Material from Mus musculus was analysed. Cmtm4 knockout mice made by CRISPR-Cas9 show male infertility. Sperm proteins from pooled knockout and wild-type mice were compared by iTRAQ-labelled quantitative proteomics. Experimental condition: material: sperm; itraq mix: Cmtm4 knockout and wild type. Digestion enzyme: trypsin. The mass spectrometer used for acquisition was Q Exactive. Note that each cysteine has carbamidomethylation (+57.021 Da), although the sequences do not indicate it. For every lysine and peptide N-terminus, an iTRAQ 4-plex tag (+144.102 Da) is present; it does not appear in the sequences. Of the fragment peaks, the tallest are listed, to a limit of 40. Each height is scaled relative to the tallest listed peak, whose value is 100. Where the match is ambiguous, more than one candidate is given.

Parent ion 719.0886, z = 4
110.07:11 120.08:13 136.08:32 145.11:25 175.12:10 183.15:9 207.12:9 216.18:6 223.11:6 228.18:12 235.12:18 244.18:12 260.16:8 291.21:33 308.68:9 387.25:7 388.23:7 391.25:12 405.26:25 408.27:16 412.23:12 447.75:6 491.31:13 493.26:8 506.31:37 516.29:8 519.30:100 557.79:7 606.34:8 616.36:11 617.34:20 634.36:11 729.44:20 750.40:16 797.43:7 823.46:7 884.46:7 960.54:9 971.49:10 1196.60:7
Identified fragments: 175.12 [y1], 823.46 [b4], 412.23 [b4++], 447.75 [b5++], 557.79 [b7++], 120.08 [Imm-F], 136.08 [Imm-Y], 145.11 [intact tag]
Match: KQYDAYGSAGFDPGTSSSGQGYWR
Confidence in the match: low